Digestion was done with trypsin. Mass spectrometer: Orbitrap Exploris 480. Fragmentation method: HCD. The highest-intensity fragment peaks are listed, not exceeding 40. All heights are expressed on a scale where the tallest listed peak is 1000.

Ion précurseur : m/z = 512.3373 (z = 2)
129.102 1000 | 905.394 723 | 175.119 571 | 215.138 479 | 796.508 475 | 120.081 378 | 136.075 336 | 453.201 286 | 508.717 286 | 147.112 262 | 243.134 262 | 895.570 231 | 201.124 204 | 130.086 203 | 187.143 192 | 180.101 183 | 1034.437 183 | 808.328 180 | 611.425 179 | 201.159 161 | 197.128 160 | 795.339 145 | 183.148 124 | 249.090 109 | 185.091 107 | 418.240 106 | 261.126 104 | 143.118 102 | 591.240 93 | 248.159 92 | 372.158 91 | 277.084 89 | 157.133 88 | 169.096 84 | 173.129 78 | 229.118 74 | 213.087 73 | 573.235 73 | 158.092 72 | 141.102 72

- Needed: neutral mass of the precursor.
  First m/z − 1.00728, then × 2: 1022.660 Da.

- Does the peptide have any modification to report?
  No.

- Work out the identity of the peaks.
  158.092 = y1-NH3; 175.119 = y1; 611.425 = y5; 796.508 = y7; 895.570 = y8

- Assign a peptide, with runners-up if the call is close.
  KVNAPLLLR (99%)

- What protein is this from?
  S-formylglutathione hydrolase (SFGH, Q8LAS8), residues 247 to 255; the same sequence is also encoded elsewhere (other genes: 1).